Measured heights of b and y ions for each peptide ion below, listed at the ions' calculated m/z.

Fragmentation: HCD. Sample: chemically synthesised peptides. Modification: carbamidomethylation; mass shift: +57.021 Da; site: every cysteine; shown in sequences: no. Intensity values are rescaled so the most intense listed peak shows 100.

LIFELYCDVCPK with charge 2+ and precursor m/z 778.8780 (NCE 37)
404.196: 100 y3
227.175: 87 b2
244.166: 85 y2
941.386: 63 y7
778.322: 54 y6
503.265: 45 y4
1054.491: 33 b8
618.292: 22 y5
1330.581: 19 y10
147.113: 18 y1
374.244: 17 b3
1183.512: 15 y9
471.196: 2 y7++
389.665: 1 y6++

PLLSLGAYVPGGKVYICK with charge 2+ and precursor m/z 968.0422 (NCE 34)
1021.550: 100 y9
211.144: 44 b2
1411.740: 29 y13
307.143: 21 y2
324.228: 20 b3
411.260: 19 b4
1120.618: 19 y10
583.291: 17 y4
1283.682: 12 y11
1611.856: 11 y15
652.403: 10 b7
1354.719: 9 y12
815.466: 8 b8
420.228: 7 y3
682.359: 7 y5
1524.824: 7 y14
914.535: 6 b9
147.113: 5 y1
810.454: 4 y6
581.366: 3 b6
867.476: 3 y7
924.497: 3 y8
511.279: 2 y9++

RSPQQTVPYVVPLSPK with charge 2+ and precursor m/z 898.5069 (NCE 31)
1255.679: 100 b11
541.334: 99 y5
244.166: 85 y2
331.198: 45 y3
797.426: 44 b7
1156.611: 28 b10
1552.873: 20 y14
999.587: 16 y9
578.809: 15 b10++
1057.542: 14 b9
640.403: 11 y6
1465.816: 11 b13
147.113: 8 y1
529.275: 7 b9++
628.343: 6 b11++
447.743: 5 b8++
597.310: 2 b5
698.358: 2 b6
894.479: 2 b8
469.252: 1 b4
676.870: 1 b12++

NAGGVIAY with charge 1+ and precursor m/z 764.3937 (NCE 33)
300.130: 100 b4
399.199: 64 b5
186.087: 26 b2
243.109: 10 b3
512.283: 9 b6
253.118: 7 y2
182.081: 3 y1
583.320: 3 b7
366.202: 2 y3

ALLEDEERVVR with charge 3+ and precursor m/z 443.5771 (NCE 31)
572.801: 100 y9++
516.259: 35 y8++
394.225: 16 y6++
451.738: 15 y7++
175.119: 9 y1
329.703: 9 y5++
185.128: 8 b2
629.344: 7 y10++
265.182: 6 y4++
274.187: 3 y2
373.256: 3 y3

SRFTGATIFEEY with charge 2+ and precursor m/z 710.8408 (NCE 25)
834.447: 100 b8
1110.558: 60 b10
981.515: 52 b9
182.081: 33 y1
620.315: 25 b6
1239.600: 24 b11
721.363: 23 b7
311.124: 19 y2
555.783: 18 b10++
491.261: 17 b9++
587.235: 15 y4
417.727: 10 b8++
440.166: 8 y3
492.257: 5 b4
244.140: 2 b2
361.185: 2 b7++
391.209: 2 b3
549.278: 2 b5
700.319: 2 y5
801.367: 2 y6

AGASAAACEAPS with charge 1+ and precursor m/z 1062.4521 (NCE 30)
429.209: 100 b6
500.246: 74 b7
789.320: 74 b9
860.357: 54 b10
203.103: 50 y2
358.172: 50 b5
660.277: 27 b8
274.140: 23 y3
287.135: 13 b4
563.213: 13 y5
200.103: 6 b3
403.182: 4 y4
634.250: 4 y6